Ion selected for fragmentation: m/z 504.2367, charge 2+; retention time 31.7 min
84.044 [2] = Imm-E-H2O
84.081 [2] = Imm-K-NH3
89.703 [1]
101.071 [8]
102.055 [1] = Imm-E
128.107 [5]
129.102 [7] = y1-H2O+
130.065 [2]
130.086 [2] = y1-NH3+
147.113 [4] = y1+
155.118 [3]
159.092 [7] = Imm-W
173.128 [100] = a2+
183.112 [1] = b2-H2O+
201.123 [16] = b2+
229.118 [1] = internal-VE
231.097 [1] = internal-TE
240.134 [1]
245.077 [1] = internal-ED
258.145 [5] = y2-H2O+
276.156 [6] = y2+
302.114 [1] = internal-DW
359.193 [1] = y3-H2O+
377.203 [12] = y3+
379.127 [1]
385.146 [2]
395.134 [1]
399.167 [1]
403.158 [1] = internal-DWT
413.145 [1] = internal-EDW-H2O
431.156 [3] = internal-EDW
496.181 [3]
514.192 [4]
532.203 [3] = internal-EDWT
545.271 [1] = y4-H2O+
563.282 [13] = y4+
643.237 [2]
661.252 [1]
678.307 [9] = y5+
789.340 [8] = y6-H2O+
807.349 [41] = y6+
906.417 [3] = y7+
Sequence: TVEDWTEK - 99%
Formula: C44H66N10O17 | Share of listed intensity explained: 88% | Bonds covered: 7 of 7 | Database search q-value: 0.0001 | Source protein: Thioredoxin H3 (TRX3, Q42403) | Position in protein: 12-19 | Species: Arabidopsis thaliana | Neutral mass: 1006.459 Da | Peptide ends: one end was not made by the enzyme | Order not shown by the fragments: none

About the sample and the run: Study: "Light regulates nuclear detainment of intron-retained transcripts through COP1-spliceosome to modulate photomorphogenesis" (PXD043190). The sample was sourced from Arabidopsis thaliana. Sample conditions: genotype: DCS1 overexpression (YFP tag); treatment: immunoprecipitation bait DCS1 (YFP tag). The digestion used trypsin. Acquired on Orbitrap Fusion with HCD.